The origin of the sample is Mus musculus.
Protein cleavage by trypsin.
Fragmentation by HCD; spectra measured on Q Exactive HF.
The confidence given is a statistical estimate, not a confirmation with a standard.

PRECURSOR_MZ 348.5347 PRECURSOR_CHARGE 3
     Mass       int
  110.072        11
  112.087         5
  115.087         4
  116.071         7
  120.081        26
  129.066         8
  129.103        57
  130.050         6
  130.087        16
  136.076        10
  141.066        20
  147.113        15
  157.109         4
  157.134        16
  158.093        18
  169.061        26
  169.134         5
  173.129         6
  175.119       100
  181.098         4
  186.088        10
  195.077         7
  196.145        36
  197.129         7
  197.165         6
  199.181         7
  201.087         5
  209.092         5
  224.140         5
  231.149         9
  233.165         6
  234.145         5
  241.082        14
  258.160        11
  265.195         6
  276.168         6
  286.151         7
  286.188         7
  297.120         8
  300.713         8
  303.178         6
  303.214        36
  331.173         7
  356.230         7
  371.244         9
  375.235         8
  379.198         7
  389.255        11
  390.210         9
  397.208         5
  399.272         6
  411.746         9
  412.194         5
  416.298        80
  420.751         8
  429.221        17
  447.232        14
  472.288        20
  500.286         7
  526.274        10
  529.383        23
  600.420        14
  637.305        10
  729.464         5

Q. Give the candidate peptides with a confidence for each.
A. EGQEAILKR
ID confidence: very high
Next best: -

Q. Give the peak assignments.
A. 175.12 [y(1)] | 416.30 [y(3)] | 303.21 [y(2)] | 169.06 [b(2)-H2O] | 529.38 [y(4)] | 158.09 [y(1)-NH3] | 600.42 [y(5)] | 186.09 [int(GQ)] | 300.71 [y(5)^2] | 420.75 [y(7)-NH3^2] | 297.12 [b(3)-H2O] | 356.23 [y(6)-H2O^2] | 286.19 [y(2)-NH3] | 265.20 [y(4)^2] | 399.27 [y(3)-NH3] | 112.09 [imm R-NH3] | 201.09 [int(EA)] | 729.46 [y(6)] | 157.11 [y(1)-H2O]

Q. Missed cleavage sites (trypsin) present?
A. Yes: after K8 (1 in all).

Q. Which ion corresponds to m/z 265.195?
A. Assignment for m/z 265.195: y(4)^2, i.e. the last 4 residues (ILKR), charge 2+.